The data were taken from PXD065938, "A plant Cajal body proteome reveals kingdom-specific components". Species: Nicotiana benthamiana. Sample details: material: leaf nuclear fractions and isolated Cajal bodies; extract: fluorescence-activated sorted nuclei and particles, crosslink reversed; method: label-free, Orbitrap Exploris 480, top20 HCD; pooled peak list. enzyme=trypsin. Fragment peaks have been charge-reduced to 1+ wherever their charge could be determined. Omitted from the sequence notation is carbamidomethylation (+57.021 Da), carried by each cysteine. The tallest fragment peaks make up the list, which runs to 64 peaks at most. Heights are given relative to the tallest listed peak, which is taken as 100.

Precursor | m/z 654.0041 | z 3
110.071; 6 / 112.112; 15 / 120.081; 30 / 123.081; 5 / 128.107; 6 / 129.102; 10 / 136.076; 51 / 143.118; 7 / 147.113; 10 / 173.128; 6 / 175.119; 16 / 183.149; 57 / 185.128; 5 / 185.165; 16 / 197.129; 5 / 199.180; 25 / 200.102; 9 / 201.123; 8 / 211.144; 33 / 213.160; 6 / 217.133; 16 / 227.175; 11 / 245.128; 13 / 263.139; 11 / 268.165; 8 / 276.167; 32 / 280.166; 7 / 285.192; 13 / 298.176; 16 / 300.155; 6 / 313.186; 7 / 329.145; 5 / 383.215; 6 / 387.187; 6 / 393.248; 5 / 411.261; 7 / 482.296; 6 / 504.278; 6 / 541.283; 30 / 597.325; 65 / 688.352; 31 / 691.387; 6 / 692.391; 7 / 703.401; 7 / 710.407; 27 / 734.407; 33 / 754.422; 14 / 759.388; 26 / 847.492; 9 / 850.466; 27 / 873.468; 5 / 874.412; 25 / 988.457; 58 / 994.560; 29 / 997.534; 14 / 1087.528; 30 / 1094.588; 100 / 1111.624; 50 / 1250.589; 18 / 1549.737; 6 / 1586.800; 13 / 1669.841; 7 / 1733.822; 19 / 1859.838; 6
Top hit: ILM(ox)DSCLPFIHLIDTR (0.90)
Modifications: oxidation on M3
Bond coverage: 7 of 15
Order not fixed by the main ion series: D4-L7, P8-I10, H11-L12, I13-D14
Fragment annotation:
y1 175.119
y2 276.167
y4 504.278
y6 754.422
y9 1111.624
y13 1586.800
y14 1733.822
b2 227.175
y14-CH4SO 1669.841
a2 199.180
imm(H) 110.071
imm(F) 120.081